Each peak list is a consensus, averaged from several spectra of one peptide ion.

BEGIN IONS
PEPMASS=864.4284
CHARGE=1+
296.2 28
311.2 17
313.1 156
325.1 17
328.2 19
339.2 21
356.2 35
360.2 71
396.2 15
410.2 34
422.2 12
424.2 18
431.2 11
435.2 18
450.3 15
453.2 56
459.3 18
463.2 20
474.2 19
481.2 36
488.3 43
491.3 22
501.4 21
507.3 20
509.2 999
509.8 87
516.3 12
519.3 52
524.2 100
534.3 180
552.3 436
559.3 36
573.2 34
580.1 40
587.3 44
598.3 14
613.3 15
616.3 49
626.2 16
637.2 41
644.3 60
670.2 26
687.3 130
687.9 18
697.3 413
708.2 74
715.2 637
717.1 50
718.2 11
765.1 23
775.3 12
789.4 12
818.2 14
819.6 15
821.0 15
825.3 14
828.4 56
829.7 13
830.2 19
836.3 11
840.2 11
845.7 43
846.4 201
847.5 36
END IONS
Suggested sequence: VGAGAPVYM
Assignment confidence: 99%
Mods: none | Backbone bonds with an ion: 3 of 8 | Species: Rattus norvegicus | Order taken from the database: V1-A5, P6-V7
Peak assignments: y2 (313.1), y4 (509.2), a7 (524.2), b7-H2O (534.3), b7 (552.3), a8 (687.3), b8-H2O (697.3), b8 (715.2), prec-H2O (846.4)

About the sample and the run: Sample source (organism): Rattus norvegicus. The experiment used CID for fragmentation. Fragment tolerance: 0.5 m/z.